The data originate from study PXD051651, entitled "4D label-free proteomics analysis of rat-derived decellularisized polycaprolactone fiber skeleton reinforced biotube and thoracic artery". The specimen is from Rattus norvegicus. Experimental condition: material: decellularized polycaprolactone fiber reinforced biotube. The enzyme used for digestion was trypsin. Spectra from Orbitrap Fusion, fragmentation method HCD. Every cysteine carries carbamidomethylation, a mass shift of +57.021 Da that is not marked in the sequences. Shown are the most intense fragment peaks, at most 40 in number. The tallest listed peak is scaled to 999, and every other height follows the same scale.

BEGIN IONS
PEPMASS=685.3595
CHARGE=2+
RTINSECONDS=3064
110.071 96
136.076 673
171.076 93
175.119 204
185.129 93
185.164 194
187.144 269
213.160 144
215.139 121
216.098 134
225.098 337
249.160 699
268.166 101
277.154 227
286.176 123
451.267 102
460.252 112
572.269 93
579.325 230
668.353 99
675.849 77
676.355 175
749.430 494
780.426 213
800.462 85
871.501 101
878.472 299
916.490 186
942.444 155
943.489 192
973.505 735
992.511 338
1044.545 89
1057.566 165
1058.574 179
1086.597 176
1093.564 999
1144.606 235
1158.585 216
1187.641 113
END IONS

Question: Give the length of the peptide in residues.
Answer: Length: 11 residues.

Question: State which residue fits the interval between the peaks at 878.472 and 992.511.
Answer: The gap equals 114.039 and corresponds to asparagine (N), which has a residue mass of 114.043.

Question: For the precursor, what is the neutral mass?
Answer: 1368.704 Da, where the mass equals 2 times (m/z − 1.00728).

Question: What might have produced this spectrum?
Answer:
* YLTNEGIQYLR [99%]

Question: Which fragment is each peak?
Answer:
- Imm-Y, 136.076
- y1, 175.119
- int. LT-CO, 187.144
- int. LT, 215.139
- int. TN, 216.098
- a2, 249.160
- b2, 277.154
- y3, 451.267
- y4, 579.325
- precursor-H2O++, 676.355
- y6, 749.430
- y7, 878.472
- y8, 992.511
- y9, 1093.564

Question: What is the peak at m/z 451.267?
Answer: Identity of m/z 451.267: y3 - the last 3 residues (YLR), charge 1+.

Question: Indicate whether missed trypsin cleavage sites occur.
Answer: Missed cleavages: none.